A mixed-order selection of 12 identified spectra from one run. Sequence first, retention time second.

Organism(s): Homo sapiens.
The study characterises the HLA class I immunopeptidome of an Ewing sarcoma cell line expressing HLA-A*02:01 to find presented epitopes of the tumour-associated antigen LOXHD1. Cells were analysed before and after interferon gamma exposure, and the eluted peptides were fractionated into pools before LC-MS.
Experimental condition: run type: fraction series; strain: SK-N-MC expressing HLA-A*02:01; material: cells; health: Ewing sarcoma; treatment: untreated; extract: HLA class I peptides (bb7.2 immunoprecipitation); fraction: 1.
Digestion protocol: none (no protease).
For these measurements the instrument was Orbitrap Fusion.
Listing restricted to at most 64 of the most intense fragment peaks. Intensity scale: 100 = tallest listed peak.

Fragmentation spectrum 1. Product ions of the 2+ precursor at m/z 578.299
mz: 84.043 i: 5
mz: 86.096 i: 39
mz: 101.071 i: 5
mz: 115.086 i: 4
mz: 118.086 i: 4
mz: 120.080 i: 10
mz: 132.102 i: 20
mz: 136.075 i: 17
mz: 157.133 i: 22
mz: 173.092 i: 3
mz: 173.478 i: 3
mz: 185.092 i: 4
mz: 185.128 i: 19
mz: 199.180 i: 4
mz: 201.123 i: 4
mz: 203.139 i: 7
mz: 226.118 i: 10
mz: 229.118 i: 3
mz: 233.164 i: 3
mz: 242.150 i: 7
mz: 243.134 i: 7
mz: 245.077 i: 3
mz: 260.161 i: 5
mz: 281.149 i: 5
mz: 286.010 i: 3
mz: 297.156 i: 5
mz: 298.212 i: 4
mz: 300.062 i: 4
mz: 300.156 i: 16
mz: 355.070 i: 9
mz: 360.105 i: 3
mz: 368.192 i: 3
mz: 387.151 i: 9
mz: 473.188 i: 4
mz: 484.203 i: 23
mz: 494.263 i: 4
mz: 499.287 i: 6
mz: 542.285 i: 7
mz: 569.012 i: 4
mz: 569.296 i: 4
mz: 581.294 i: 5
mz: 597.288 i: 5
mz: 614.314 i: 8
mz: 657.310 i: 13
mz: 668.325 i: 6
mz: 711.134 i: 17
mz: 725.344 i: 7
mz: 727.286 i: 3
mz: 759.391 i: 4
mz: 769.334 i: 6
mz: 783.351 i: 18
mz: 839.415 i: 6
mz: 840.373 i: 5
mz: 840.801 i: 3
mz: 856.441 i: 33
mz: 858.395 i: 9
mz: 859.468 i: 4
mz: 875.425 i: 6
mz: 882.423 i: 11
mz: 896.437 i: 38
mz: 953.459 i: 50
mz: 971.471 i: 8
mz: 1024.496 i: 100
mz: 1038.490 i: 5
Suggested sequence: ALIDEDPQAAL 99%
Fragment matches: 84.043 immonium E-H2O; 86.096 immonium L/I; 101.071 immonium Q; 132.102 y(1); 157.133 a(2); 185.128 b(2); 201.123 int(ID-CO); 203.139 y(2); 226.118 int(PQ); 229.118 int(ID); 245.077 int(DE); 297.156 int(PQA); 298.212 b(3); 360.105 int(DED); 368.192 int(PQAA); 473.188 int(IDED); 499.287 y(5); 542.285 b(5); 569.296 precursor-H2O 2+; 597.288 y(6)-NH3; 614.314 y(6); 657.310 b(6); 725.344 y(7)-H2O; 840.373 y(8)-H2O; 858.395 y(8); 882.423 b(8); 953.459 b(9); 971.471 y(9); 1024.496 b(10)
Elution time: 78.3 minutes

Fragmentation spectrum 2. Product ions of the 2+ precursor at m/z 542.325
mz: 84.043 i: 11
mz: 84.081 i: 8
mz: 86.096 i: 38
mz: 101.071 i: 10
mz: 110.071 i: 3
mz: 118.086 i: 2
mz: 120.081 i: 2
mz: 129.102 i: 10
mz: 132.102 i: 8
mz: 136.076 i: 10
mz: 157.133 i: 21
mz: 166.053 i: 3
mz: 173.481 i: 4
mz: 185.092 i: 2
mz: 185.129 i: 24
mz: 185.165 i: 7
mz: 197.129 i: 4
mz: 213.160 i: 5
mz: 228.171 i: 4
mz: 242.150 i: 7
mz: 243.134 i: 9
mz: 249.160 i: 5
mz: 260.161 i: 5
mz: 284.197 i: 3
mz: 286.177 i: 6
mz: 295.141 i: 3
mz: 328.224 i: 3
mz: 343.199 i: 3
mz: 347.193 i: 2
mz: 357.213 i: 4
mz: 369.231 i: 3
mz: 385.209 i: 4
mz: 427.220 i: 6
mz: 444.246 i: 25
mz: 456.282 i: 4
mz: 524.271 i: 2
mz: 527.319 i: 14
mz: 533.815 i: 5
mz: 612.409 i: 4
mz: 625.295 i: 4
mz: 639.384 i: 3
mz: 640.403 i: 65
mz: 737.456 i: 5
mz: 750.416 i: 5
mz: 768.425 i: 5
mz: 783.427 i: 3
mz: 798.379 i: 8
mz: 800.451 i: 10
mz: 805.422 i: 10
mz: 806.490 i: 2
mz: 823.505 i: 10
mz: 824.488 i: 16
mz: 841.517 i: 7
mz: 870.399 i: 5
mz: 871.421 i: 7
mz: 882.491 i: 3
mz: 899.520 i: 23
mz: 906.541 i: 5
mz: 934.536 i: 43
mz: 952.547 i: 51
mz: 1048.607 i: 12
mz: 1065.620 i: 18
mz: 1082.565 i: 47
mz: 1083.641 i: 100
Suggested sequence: ALVKDLPSQL 99%
Fragment matches: 84.081 immonium K-NH3; 86.096 immonium L/I; 101.071 immonium Q; 132.102 y(1); 157.133 a(2); 185.092 int(PS); 185.129 b(2); 185.165 int(LV-CO); 213.160 int(LV); 228.171 int(VK); 242.150 y(2)-H2O; 243.134 y(2)-NH3; 260.161 y(2); 284.197 b(3); 343.199 int(VKD); 347.193 y(3); 357.213 int(KDL); 369.231 b(7) 2+; 427.220 y(4)-NH3; 444.246 y(4); 456.282 int(LVKD); 527.319 b(5); 533.815 precursor-NH3 2+; 612.409 a(6); 640.403 b(6); 737.456 b(7); 783.427 y(7)-NH3; 800.451 y(7); 824.488 b(8); 882.491 y(8)-NH3; 899.520 y(8); 934.536 b(9)-H2O; 952.547 b(9); 1083.641 precursor
Elution time: 64.3 minutes

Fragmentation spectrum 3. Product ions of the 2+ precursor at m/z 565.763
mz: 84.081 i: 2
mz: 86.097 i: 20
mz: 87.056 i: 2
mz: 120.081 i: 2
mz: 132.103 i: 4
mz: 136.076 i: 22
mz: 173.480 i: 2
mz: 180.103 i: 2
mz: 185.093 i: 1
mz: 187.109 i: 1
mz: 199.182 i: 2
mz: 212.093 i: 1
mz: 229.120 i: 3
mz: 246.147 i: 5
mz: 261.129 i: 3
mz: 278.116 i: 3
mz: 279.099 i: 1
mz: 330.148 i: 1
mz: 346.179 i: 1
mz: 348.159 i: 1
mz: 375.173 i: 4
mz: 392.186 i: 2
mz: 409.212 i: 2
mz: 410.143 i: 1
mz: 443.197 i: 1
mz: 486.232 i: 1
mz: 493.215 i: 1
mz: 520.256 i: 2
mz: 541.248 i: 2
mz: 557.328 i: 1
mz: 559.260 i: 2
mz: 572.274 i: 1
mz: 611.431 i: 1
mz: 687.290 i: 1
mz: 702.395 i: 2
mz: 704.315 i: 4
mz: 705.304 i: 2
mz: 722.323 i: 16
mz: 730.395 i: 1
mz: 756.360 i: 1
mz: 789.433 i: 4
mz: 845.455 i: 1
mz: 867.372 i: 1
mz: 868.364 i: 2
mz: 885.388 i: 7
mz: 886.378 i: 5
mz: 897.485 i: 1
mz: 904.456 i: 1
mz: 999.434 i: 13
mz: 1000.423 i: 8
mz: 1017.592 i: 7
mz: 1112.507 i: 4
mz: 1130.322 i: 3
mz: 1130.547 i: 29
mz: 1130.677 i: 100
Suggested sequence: IM[+15.9949]NPSYYNL 99%
Fragment matches: 86.097 immonium L/I; 87.056 immonium N; 132.103 y(1); 136.076 immonium Y; 229.120 y(2)-NH3; 246.147 y(2); 261.129 b(2); 330.148 int(PSY-H2O); 348.159 int(PSY); 375.173 b(3); 392.186 y(3)-NH3; 409.212 y(3); 541.248 b(5)-H2O; 559.260 b(5); 572.274 y(4); 704.315 b(6)-H2O; 705.304 b(6)-NH3; 722.323 b(6); 756.360 y(6); 867.372 b(7)-H2O; 868.364 b(7)-NH3; 885.388 b(7); 999.434 b(8); 1000.423 y(8)-NH3
Elution time: 68.7 minutes

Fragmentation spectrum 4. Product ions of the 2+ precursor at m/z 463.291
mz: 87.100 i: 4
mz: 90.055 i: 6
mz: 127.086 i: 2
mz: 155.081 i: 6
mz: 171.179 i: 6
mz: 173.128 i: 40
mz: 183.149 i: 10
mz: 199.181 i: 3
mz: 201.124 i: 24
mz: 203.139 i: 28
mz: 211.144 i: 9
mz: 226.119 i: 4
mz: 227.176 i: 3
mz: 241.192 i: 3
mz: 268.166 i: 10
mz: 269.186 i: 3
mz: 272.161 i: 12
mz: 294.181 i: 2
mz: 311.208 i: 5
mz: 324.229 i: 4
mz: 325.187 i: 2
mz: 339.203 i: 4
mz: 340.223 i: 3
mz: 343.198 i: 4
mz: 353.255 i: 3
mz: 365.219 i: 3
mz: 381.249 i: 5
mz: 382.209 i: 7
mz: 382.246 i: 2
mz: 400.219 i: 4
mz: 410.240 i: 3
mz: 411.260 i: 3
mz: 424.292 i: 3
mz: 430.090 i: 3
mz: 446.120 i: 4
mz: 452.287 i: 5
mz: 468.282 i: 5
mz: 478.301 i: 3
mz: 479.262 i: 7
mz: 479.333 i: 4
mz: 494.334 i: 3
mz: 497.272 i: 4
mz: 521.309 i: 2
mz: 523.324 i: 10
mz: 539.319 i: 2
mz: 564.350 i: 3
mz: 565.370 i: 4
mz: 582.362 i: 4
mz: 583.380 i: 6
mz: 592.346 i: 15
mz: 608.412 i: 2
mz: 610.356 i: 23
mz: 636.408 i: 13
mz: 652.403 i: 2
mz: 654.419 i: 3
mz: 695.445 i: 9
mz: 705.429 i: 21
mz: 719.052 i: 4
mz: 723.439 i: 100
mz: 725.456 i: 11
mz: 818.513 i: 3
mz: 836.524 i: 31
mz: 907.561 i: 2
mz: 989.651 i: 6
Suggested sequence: SLAAGPLLLA 99%
Fragment matches: 90.055 y(1); 127.086 int(GP-CO); 155.081 int(GP); 173.128 a(2); 183.149 int(PL-CO); 199.181 int(LL-CO); 201.124 b(2); 203.139 y(2); 211.144 int(PL); 226.119 int(AGP); 227.176 int(LL); 268.166 int(GPL); 272.161 b(3); 324.229 int(PLL); 325.187 b(4)-H2O; 339.203 int(AGPL); 343.198 b(4); 381.249 int(GPLL); 382.209 b(5)-H2O; 400.219 b(5); 479.262 b(6)-H2O; 497.272 b(6); 582.362 a(7); 583.380 y(6); 592.346 b(7)-H2O; 610.356 b(7); 654.419 y(7); 695.445 a(8); 705.429 b(8)-H2O; 723.439 b(8); 725.456 y(8); 818.513 b(9)-H2O; 836.524 b(9)
Elution time: 95.7 minutes

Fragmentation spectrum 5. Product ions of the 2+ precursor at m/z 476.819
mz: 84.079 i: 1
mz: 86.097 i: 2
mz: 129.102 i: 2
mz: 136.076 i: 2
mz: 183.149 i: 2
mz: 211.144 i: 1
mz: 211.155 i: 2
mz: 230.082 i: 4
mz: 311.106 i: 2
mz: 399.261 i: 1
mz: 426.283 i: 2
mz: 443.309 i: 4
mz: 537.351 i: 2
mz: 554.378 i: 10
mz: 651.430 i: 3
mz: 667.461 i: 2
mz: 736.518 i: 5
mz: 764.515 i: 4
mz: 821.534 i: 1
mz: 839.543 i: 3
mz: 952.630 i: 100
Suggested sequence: RVLGKPLGL 99%
Fragment matches: 86.097 immonium L/I; 399.261 y(4); 426.283 b(4); 537.351 b(5)-NH3; 554.378 b(5); 651.430 b(6); 736.518 a(7); 764.515 b(7); 821.534 b(8); 952.630 precursor
Elution time: 50.6 minutes

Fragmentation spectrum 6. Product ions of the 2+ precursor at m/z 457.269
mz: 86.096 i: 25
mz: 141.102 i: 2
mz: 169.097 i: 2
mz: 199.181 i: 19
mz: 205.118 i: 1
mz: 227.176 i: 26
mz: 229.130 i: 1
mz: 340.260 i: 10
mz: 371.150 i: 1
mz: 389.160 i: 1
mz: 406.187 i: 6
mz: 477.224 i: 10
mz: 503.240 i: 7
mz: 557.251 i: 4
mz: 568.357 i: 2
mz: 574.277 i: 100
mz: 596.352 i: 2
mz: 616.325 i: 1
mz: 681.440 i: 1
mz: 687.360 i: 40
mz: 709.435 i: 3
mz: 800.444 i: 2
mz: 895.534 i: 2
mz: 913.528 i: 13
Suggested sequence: LLLPAGCRA 99%
Fragment matches: 86.096 immonium L/I; 141.102 int(PA-CO); 169.097 int(PA); 199.181 a(2); 227.176 b(2); 229.130 y(2)-NH3; 340.260 b(3); 389.160 y(4)-NH3; 406.187 y(4); 477.224 y(5); 557.251 y(6)-NH3; 574.277 y(6); 687.360 y(7); 800.444 y(8); 913.528 precursor
Elution time: 57.1 minutes

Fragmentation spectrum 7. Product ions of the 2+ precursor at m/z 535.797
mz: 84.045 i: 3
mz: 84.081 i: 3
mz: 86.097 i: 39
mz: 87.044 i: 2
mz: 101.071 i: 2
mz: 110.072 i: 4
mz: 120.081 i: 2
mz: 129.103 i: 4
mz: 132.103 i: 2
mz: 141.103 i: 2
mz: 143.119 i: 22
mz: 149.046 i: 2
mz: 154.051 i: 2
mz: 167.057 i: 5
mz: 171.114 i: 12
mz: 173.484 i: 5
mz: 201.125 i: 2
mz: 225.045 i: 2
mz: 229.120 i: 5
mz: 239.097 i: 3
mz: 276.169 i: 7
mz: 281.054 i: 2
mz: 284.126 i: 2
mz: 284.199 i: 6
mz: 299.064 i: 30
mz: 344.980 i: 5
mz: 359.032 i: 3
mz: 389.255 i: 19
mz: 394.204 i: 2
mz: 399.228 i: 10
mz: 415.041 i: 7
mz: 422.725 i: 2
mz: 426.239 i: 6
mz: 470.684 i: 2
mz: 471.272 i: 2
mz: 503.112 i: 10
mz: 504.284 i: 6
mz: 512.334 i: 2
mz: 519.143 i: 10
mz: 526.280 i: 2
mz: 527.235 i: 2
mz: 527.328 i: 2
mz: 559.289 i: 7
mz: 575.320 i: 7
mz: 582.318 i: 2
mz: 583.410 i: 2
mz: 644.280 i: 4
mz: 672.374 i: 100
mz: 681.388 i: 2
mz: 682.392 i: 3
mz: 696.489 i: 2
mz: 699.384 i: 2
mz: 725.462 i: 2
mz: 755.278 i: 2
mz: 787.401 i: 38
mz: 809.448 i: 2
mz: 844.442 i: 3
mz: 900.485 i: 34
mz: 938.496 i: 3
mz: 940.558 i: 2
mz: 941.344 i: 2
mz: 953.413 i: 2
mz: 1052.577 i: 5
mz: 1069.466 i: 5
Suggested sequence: GIIDPADTRL 99%
Fragment matches: 86.097 immonium L/I; 132.103 y(1); 143.119 a(2); 171.114 b(2); 201.125 int(ID-CO); 229.120 int(ID); 284.126 int(DPA); 284.199 b(3); 389.255 y(3); 394.204 y(7) 2+; 399.228 b(4); 504.284 y(4); 575.320 y(5); 672.374 y(6); 787.401 y(7); 900.485 y(8)
Elution time: 64.8 minutes

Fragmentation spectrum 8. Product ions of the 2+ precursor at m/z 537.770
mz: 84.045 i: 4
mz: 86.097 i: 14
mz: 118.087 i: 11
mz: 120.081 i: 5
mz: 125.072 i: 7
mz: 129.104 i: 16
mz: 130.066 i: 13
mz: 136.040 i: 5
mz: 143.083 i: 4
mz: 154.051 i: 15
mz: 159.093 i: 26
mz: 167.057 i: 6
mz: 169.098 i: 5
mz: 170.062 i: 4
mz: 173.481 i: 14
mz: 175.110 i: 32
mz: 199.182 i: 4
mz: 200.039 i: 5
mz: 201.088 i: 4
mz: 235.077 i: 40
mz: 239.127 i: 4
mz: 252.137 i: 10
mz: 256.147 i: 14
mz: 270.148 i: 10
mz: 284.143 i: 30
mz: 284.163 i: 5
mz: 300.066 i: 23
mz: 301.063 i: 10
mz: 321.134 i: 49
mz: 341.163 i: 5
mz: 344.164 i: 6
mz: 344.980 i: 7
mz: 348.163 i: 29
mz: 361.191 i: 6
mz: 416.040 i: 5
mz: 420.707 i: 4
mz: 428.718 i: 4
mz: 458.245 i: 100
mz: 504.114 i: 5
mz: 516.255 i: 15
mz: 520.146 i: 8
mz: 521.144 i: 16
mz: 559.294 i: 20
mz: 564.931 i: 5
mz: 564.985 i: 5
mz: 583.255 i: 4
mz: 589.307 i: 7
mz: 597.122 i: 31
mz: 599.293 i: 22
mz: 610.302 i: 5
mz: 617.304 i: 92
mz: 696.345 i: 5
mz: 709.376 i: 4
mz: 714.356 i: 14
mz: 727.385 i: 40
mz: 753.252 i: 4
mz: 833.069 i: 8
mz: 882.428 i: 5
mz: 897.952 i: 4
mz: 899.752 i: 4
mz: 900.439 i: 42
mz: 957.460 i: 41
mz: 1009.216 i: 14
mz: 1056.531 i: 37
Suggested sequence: SM[+15.9949]LPATPWGV 99%
Fragment matches: 86.097 immonium L/I; 118.087 y(1); 159.093 immonium W; 169.098 int(PA); 175.110 y(2); 235.077 b(2); 252.137 int(PAT-H2O); 256.147 int(PW-CO); 270.148 int(PAT); 284.143 int(PW); 284.163 b(3)-CH4SO; 341.163 int(PWG); 348.163 b(3); 361.191 y(3); 458.245 y(4); 516.255 b(5); 559.294 y(5); 589.307 a(6); 599.293 b(6)-H2O; 610.302 int(PATPWG); 617.304 b(6); 696.345 b(7)-H2O; 709.376 y(7)-H2O; 714.356 b(7); 727.385 y(7); 882.428 b(8)-H2O; 900.439 b(8); 957.460 b(9)
Elution time: 86.4 minutes

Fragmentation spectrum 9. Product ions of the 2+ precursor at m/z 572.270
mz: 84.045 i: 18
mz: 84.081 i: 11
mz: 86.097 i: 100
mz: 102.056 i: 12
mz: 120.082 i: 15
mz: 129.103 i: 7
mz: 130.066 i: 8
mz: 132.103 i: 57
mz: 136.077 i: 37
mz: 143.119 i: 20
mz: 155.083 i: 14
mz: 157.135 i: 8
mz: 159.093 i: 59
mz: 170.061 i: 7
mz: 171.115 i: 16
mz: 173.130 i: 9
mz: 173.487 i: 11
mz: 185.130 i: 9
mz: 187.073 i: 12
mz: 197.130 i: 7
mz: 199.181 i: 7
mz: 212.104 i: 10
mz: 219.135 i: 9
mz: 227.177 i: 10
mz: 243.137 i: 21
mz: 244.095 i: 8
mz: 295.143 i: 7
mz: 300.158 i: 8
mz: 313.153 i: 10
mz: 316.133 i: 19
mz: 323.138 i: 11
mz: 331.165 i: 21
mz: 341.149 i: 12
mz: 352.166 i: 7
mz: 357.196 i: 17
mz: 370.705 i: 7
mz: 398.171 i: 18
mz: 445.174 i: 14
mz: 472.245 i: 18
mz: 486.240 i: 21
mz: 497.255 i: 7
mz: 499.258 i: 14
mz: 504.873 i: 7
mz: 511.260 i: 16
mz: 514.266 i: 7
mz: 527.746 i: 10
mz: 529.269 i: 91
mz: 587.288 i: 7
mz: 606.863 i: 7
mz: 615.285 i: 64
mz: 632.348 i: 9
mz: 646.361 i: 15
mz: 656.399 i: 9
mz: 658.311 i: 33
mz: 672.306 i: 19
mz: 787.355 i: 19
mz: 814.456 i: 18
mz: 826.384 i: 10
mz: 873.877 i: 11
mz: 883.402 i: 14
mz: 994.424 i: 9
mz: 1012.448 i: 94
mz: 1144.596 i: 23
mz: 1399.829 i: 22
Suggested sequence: AVWEEGPGGEL 99%
Fragment matches: 84.045 immonium E-H2O; 86.097 immonium L/I; 102.056 immonium E; 132.103 y(1); 143.119 a(2); 155.083 int(GP); 159.093 immonium W; 171.115 b(2); 187.073 int(EG); 212.104 int(GPG); 243.137 y(2)-H2O; 244.095 int(GGE); 300.158 y(3)-H2O; 316.133 int(WE); 341.149 int(EGPG); 357.196 b(3); 445.174 int(WEE); 472.245 y(5); 486.240 b(4); 511.260 y(6)-H2O; 529.269 y(6); 587.288 a(5); 615.285 b(5); 658.311 y(7); 672.306 b(6); 787.355 y(8); 826.384 b(8); 883.402 b(9); 1012.448 b(10)
Elution time: 76.4 minutes

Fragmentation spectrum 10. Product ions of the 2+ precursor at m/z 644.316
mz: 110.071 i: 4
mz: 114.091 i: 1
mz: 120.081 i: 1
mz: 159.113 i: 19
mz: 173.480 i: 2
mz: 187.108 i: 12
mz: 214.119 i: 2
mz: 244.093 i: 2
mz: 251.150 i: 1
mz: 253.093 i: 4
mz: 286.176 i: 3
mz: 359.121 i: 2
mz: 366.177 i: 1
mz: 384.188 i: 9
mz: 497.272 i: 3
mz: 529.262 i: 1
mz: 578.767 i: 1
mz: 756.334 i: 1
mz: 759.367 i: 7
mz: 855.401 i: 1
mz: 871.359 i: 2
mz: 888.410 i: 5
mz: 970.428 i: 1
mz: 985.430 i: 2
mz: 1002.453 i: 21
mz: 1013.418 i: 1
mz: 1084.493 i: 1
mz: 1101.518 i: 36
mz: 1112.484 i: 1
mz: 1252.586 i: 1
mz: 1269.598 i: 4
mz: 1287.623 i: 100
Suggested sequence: SVVNEDFLHDL 99%
Fragment matches: 110.071 immonium H; 114.091 y(1)-H2O; 120.081 immonium F; 159.113 a(2); 187.108 b(2); 214.119 int(VN); 244.093 int(NE); 251.150 int(LH); 253.093 int(HD); 286.176 b(3); 359.121 int(NED); 366.177 y(3)-H2O; 384.188 y(3); 497.272 y(4); 529.262 b(5); 578.767 b(10) 2+; 759.367 y(6); 888.410 y(7); 985.430 y(8)-NH3; 1002.453 y(8); 1084.493 y(9)-NH3; 1101.518 y(9); 1287.623 precursor
Elution time: 83.7 minutes

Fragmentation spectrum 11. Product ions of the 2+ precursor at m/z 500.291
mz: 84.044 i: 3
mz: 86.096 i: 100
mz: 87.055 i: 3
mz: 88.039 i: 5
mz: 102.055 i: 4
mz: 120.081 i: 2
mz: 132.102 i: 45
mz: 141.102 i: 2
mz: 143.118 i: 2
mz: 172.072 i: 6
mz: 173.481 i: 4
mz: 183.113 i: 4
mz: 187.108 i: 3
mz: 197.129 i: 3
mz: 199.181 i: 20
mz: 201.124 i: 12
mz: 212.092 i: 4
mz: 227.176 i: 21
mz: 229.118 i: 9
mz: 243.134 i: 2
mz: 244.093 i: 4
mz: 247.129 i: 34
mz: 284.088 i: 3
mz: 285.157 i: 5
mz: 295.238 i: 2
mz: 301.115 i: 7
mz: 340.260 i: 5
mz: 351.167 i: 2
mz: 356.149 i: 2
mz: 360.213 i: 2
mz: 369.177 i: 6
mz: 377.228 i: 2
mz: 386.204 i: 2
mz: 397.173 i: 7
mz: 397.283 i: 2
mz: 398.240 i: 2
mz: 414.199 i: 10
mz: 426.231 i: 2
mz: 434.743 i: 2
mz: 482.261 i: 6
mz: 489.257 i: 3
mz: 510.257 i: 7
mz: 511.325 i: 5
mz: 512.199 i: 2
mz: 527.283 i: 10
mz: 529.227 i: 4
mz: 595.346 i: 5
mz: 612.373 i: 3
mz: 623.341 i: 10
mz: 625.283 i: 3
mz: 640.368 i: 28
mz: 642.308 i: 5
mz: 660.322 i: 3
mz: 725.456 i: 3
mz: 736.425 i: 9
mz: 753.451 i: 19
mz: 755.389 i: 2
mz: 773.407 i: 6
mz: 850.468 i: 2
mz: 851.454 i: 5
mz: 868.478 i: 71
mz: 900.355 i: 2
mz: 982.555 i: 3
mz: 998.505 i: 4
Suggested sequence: ILIGNELDL 99%
Fragment matches: 84.044 immonium E-H2O; 86.096 immonium L/I; 87.055 immonium N; 88.039 immonium D; 102.055 immonium E; 132.102 y(1); 172.072 int(GN); 199.181 a(2); 227.176 b(2); 229.118 y(2)-H2O; 243.134 int(EL); 244.093 int(NE); 247.129 y(2); 285.157 int(IGN); 301.115 int(GNE); 340.260 b(3); 360.213 y(3); 397.283 b(4); 398.240 int(LIGN); 414.199 int(IGNE); 489.257 y(4); 511.325 b(5); 612.373 a(6); 623.341 b(6)-NH3; 640.368 b(6); 642.308 y(6)-H2O; 660.322 y(6); 725.456 a(7); 736.425 b(7)-NH3; 753.451 b(7); 755.389 y(7)-H2O; 773.407 y(7); 850.468 b(8)-H2O; 851.454 b(8)-NH3; 868.478 b(8)
Elution time: 95.7 minutes

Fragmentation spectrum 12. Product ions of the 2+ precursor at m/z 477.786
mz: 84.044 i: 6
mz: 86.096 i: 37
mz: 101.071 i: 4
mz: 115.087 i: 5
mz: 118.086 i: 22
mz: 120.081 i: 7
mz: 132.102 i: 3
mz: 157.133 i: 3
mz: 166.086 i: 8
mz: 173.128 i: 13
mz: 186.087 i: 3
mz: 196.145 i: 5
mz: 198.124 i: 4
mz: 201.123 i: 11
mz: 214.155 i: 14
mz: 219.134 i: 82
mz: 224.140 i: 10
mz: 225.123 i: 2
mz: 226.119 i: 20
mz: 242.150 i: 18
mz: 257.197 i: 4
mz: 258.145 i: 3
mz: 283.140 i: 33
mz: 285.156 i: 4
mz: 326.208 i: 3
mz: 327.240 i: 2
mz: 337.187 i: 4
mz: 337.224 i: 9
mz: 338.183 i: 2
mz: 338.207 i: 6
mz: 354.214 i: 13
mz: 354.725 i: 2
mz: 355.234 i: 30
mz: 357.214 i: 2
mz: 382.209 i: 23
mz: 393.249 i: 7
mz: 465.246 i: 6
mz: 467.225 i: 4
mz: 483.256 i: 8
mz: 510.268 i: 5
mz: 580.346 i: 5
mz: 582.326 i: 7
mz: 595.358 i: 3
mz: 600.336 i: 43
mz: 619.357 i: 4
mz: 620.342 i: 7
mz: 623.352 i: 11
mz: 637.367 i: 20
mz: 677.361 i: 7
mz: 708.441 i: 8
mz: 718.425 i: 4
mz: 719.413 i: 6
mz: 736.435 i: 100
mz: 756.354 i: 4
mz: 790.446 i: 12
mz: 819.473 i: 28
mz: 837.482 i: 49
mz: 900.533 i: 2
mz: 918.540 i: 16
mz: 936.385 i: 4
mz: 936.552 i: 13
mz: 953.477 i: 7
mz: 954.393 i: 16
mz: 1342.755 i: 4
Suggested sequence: QLIPQGVTV 99%
Fragment matches: 84.044 immonium Q-NH3; 86.096 immonium L/I; 101.071 a(1); 118.086 y(1); 186.087 int(QG); 198.124 int(PQ-CO); 201.123 y(2)-H2O; 214.155 a(2); 219.134 y(2); 224.140 b(2)-H2O; 225.123 b(2)-NH3; 226.119 int(PQ); 242.150 b(2); 258.145 int(GVT); 283.140 int(PQG); 285.156 int(QGV); 327.240 a(3); 337.224 b(3)-H2O; 338.207 b(3)-NH3; 355.234 b(3); 357.214 y(4)-H2O; 382.209 int(PQGV); 483.256 int(PQGVT); 580.346 b(5); 582.326 y(6)-H2O; 600.336 y(6); 619.357 b(6)-H2O; 620.342 b(6)-NH3; 637.367 b(6); 708.441 a(7); 718.425 b(7)-H2O; 719.413 b(7)-NH3; 736.435 b(7); 819.473 b(8)-H2O; 837.482 b(8)
Elution time: 76.2 minutes